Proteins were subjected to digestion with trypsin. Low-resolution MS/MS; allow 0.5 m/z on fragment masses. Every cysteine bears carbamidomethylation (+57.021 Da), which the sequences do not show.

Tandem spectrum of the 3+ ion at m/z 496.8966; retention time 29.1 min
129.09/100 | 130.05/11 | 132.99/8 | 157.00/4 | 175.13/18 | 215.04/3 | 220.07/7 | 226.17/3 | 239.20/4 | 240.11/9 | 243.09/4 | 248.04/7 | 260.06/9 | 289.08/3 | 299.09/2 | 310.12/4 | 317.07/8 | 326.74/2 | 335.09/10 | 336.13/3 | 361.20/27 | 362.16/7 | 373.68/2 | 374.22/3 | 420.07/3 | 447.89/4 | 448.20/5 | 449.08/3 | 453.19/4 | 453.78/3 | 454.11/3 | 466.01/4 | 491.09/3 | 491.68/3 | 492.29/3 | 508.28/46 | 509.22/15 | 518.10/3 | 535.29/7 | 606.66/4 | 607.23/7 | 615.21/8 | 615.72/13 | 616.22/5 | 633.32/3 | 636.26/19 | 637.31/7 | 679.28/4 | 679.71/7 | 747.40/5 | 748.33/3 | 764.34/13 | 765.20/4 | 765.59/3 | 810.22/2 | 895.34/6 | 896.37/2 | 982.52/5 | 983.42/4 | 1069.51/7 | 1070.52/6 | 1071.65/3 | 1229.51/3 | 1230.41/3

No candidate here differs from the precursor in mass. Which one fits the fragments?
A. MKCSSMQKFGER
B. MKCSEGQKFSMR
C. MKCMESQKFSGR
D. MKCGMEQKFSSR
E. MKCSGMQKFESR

Candidate A, MKCSSMQKFGER. How many b and y ions match? 17 for A, 12 for B, 12 for C, 9 for D and 10 for E.

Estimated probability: 0.99
Fragment assignments: 175.13 y1 | 243.09 b2-NH3 | 260.06 b2 | 361.20 y3 | 362.16 y3 13C | 420.07 b3 | 448.20 y7++ | 508.28 y4 | 509.22 y4 13C | 535.29 y9++ | 615.72 y10++ | 636.26 y5 | 637.31 y5 13C | 679.28 y11++ | 764.34 y6 | 765.20 y6 13C | 895.34 y7 | 896.37 y7 13C | 982.52 y8 | 983.42 y8 13C | 1069.51 y9 | 1229.51 y10 | 1230.41 y10 13C